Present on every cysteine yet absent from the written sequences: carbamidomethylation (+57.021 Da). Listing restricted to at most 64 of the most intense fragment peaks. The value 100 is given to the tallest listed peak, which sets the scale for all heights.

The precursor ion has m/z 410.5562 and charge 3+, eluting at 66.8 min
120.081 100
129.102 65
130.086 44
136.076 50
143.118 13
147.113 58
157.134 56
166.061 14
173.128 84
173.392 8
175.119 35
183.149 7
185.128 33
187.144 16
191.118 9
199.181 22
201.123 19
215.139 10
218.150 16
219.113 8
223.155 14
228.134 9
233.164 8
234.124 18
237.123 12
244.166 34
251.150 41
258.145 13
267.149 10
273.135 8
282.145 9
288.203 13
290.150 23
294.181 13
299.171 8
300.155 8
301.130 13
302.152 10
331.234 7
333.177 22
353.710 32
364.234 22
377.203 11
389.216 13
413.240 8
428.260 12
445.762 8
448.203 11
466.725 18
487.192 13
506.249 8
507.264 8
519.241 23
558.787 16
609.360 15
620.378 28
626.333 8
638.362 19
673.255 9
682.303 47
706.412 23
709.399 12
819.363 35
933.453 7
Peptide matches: unknown
Neutral mass: 1228.647 Da

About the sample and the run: Recorded for this sample: organism: human gut microbiota; material: fecal microbes (stool). Proteolysis: trypsin. These are HCD spectra acquired on Orbitrap Fusion.